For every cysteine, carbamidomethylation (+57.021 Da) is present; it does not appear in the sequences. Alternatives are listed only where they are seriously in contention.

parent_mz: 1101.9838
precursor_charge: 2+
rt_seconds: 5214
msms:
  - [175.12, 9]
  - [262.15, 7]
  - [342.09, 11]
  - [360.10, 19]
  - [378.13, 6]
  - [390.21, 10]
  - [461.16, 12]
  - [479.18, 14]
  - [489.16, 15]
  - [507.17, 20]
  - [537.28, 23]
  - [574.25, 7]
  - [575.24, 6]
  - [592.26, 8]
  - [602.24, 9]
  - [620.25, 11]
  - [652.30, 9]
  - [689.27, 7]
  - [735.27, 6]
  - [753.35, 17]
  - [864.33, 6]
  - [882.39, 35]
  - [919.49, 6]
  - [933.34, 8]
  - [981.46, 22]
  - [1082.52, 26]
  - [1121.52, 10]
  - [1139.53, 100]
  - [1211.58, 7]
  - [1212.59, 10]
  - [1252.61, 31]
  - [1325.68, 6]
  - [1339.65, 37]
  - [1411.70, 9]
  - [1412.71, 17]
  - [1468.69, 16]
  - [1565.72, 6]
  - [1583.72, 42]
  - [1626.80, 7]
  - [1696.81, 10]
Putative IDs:
#1 EDDFIDESIGTVETDFGASR (almost certain)
Formula: C93H139N23O39
Calculated mass: 2201.9601 Da
Explained intensity: 85%
Bond coverage: 16 of 19
Organism: Nasonia vitripennis
Cleavage: one end was not made by the enzyme
Labelled peaks: [(175.12, "y(1)+"), (262.15, "y(2)+"), (390.21, "y(4)+"), (537.28, "y(5)+"), (652.30, "y(6)+"), (753.35, "y(7)+"), (882.39, "y(8)+"), (981.46, "y(9)+"), (1082.52, "y(10)+"), (1139.53, "y(11)+"), (1252.61, "y(12)+"), (1339.65, "y(13)+"), (1468.69, "y(14)+"), (1583.72, "y(15)+"), (1696.81, "y(16)+"), (360.10, "b(3)+"), (507.17, "b(4)+"), (620.25, "b(5)+"), (735.27, "b(6)+"), (864.33, "b(7)+"), (1121.52, "y(11)-H2O+"), (1565.72, "y(15)-H2O+"), (342.09, "b(3)-H2O+"), (489.16, "b(4)-H2O+"), (602.24, "b(5)-H2O+"), (933.34, "b(8)-H2O+"), (479.18, "a(4)+"), (592.26, "a(5)+"), (378.13, "internal DDF")]

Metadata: Sample organism: Nasonia vitripennis. Protease for the digest: trypsin. The spectra were recorded on Q Exactive HF.